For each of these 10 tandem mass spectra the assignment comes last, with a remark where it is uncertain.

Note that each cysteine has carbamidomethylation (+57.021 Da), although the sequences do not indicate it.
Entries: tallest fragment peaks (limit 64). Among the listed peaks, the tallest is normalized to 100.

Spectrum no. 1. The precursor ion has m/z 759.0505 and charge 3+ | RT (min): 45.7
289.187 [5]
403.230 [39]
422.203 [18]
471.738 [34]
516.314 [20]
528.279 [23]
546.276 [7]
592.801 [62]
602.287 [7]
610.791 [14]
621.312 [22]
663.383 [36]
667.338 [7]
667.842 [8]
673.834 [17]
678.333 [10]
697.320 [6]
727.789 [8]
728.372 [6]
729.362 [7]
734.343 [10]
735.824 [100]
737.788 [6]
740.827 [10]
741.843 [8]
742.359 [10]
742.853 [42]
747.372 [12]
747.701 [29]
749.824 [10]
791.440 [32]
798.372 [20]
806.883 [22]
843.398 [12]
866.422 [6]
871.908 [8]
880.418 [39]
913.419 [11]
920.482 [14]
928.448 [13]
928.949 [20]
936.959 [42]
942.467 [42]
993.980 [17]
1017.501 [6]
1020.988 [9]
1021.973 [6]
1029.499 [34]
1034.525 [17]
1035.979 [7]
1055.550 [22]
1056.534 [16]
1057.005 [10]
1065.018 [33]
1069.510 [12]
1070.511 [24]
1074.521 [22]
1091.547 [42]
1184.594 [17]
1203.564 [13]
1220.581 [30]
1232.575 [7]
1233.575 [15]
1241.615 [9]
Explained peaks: {"y6": 791.440, "y7": 920.482, "y9": 1184.594, "y9++": 592.801, "b4": 528.279, "b9": 1091.547, "b9++": 546.276, "b11++": 678.333, "b12++": 742.853, "b17++": 1065.018, "b9-NH3": 1074.521, "b12-NH3++": 734.343}
Plausible peptides:
  LEERHIPSEYTERLM[+15.9949]EVK: weak
Measured neutral mass: 2274.130 Da

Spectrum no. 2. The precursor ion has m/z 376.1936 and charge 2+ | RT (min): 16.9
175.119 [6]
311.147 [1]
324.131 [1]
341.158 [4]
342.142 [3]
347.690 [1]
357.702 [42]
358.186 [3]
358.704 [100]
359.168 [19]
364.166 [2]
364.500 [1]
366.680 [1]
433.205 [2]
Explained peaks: none made
Plausible peptides: not identified
Measured neutral mass: 750.373 Da

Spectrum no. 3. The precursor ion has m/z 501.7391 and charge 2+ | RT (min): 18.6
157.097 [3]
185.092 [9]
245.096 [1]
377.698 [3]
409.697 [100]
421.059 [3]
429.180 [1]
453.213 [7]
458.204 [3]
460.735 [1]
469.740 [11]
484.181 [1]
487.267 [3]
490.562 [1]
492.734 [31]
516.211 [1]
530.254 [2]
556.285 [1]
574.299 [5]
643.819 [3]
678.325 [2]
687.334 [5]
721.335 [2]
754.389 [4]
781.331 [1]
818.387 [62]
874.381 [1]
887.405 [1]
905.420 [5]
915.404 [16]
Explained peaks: none made
Plausible peptides: no reliable match
Measured neutral mass: 1001.464 Da

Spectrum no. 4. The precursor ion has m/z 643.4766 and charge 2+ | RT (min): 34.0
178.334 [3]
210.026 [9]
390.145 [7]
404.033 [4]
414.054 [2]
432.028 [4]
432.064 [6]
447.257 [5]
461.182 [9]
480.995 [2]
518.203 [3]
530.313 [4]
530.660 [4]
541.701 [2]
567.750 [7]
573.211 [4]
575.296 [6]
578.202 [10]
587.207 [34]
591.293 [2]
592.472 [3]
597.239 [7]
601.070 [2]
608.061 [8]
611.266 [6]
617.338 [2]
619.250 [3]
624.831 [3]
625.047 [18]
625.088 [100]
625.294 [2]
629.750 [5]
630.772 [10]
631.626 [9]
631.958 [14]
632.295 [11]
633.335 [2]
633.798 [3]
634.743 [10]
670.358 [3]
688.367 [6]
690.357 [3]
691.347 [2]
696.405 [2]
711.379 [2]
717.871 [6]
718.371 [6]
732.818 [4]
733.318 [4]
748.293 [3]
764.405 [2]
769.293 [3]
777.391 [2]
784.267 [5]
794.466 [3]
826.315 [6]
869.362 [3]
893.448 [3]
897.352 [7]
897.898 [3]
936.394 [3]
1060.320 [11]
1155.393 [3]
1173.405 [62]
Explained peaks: none made
Plausible peptides: unassigned
Measured neutral mass: 1284.939 Da

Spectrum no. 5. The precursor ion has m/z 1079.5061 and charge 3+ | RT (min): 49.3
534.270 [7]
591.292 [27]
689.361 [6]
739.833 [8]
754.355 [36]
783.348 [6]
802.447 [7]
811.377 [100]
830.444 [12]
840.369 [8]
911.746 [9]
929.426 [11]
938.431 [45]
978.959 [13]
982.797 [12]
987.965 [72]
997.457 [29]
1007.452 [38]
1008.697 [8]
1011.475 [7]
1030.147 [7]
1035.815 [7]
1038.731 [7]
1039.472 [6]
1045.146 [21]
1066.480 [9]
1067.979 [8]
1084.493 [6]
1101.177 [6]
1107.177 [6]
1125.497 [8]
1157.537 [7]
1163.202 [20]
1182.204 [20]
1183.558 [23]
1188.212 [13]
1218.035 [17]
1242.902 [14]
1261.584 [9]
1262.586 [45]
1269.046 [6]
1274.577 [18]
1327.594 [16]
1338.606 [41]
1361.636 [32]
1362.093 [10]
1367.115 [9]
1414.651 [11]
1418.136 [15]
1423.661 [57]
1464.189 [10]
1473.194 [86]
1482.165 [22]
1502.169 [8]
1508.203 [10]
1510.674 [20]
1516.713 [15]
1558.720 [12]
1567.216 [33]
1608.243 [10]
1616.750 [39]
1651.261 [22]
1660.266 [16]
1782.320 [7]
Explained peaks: none made
Plausible peptides: no confident match
Measured neutral mass: 3235.496 Da

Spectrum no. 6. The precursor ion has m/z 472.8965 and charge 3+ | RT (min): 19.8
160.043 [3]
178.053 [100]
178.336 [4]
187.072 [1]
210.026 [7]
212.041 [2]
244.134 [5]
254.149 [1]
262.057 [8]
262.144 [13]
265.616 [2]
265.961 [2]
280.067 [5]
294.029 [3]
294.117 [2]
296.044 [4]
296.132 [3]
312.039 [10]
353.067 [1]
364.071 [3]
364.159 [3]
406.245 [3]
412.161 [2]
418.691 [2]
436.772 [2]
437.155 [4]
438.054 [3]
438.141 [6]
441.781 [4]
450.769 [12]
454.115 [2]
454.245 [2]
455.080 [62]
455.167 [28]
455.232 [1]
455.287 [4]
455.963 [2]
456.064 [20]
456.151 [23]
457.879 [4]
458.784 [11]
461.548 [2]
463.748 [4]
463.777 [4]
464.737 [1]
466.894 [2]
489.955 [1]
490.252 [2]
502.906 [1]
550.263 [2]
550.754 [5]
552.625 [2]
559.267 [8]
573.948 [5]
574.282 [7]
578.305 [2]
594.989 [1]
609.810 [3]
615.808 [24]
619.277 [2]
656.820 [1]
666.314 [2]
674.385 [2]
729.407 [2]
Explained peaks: {"y4": 490.252, "y9++": 559.267, "y10++": 615.808, "b2": 187.072, "y9-H2O++": 550.263, "y9-NH3++": 550.754, "parent-H2O+++": 466.894}
Plausible peptides:
  DAIQHFSQDEVK: very weak
Measured neutral mass: 1415.668 Da

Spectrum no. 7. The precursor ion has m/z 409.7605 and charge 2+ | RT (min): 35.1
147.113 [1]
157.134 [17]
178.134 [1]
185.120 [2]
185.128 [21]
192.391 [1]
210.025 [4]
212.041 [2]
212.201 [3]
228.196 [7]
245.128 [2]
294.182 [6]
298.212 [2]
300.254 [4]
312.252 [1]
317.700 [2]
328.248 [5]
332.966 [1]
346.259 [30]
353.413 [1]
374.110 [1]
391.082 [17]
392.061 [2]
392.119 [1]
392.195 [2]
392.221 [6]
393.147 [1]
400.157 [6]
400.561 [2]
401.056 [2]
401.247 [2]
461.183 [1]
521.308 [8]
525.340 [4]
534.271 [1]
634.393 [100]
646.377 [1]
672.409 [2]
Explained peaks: none made
Plausible peptides: unidentified
Measured neutral mass: 817.506 Da

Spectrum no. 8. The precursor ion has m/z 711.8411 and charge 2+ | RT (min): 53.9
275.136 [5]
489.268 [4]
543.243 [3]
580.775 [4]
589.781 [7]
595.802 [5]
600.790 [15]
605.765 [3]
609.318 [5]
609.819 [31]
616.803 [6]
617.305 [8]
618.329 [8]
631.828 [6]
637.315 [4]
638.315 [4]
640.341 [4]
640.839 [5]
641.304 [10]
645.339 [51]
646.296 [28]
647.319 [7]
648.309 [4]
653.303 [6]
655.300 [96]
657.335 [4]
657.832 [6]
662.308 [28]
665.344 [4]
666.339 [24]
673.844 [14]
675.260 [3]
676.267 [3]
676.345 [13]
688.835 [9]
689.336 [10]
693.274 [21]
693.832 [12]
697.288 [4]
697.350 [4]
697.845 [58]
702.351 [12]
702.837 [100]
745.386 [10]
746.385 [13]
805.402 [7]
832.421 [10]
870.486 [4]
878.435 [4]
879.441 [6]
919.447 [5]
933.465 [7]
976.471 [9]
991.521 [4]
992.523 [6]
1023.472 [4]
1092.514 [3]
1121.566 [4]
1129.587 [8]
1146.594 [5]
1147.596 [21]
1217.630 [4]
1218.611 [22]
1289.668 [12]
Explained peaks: none made
Plausible peptides: unidentified
Measured neutral mass: 1421.668 Da

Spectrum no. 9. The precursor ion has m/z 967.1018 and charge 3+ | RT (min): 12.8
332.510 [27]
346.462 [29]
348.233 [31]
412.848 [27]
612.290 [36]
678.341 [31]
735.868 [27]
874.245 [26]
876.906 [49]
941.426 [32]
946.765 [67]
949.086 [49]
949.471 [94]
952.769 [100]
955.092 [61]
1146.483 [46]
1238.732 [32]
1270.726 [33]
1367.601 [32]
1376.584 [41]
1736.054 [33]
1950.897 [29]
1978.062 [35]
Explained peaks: none made
Plausible peptides: unassigned
Measured neutral mass: 2898.284 Da

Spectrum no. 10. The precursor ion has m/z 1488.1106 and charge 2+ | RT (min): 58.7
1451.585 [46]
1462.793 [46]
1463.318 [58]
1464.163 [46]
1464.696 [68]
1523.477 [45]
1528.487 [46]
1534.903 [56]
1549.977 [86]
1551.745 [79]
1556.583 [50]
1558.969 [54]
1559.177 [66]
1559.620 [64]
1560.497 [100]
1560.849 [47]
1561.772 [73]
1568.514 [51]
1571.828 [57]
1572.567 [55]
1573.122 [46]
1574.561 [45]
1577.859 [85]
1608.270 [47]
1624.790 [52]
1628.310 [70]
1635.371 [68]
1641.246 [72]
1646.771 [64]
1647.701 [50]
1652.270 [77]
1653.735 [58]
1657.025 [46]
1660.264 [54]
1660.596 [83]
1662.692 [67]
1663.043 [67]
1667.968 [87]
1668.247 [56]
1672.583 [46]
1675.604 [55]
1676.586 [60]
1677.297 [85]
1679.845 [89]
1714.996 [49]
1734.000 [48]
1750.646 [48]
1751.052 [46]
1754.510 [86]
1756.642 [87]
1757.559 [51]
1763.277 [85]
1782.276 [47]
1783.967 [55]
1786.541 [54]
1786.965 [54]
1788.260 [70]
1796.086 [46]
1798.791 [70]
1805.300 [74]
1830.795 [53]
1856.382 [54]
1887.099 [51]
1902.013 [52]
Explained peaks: none made
Plausible peptides: no reliable match
Measured neutral mass: 2974.207 Da

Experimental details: Taxon: Staphylococcus aureus. Proteolysis: trypsin. The spectra come from LTQ Orbitrap, and fragmentation was by CID.